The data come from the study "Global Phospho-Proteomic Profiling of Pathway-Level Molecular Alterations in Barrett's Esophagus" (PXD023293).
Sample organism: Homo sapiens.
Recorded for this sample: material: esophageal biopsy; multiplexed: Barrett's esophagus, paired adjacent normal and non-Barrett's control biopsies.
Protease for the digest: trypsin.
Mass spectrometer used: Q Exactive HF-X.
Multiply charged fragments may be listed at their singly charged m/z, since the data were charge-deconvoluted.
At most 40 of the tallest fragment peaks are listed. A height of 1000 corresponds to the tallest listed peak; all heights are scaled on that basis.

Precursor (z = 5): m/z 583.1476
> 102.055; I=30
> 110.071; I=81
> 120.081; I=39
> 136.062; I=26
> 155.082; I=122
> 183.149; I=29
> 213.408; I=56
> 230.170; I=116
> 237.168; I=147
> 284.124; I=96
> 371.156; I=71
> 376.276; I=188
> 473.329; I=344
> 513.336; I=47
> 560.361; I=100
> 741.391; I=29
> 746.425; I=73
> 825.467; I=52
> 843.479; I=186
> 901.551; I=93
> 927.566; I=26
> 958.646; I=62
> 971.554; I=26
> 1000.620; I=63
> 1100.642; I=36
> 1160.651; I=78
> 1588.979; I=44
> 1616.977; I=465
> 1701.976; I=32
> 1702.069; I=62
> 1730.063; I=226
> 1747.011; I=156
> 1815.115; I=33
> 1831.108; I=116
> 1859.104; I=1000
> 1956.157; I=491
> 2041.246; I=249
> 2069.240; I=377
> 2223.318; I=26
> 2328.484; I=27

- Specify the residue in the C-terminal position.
  K, lysine.

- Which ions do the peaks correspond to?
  {"376.276": "y1 +K(tmt)", "473.329": "y2 +P", "237.168": "y2²⁺", "560.361": "y3 +S", "746.425": "y5 +GE", "843.479": "y6 +P", "901.551": "b4", "1000.620": "b5 +V", "1160.651": "b6 +C(cam)", "1616.977": "b8 +VK(tmt)", "1730.063": "b9 +I", "1859.104": "b10 +E", "1956.157": "b11 +P", "2069.240": "b12 +I", "2223.318": "b14 +PG", "825.467": "y6-H2O", "1588.979": "a8", "1702.069": "a9", "1831.108": "a10", "2041.246": "a12", "155.082": "internal PG", "284.124": "internal PGE", "371.156": "internal PGES", "102.055": "immonium E", "230.170": "intact tag"}

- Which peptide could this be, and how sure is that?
  (tmt)-K(tmt)GQEVC(cam)VK(tmt)IEPIPGESPK(tmt)
How sure: 0.99
Lower-ranked matches: none

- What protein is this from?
  Eukaryotic translation initiation factor 5B (EIF5B, O60841), residues 1153 to 1170.

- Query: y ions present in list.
  y1, y2, y3, y5 and y6.

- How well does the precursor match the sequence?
  The deviation from the calculated m/z of 583.1478 is -0.3 ppm.

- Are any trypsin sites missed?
  The missed-cleavage count is 2, with no cut after K1 and K8.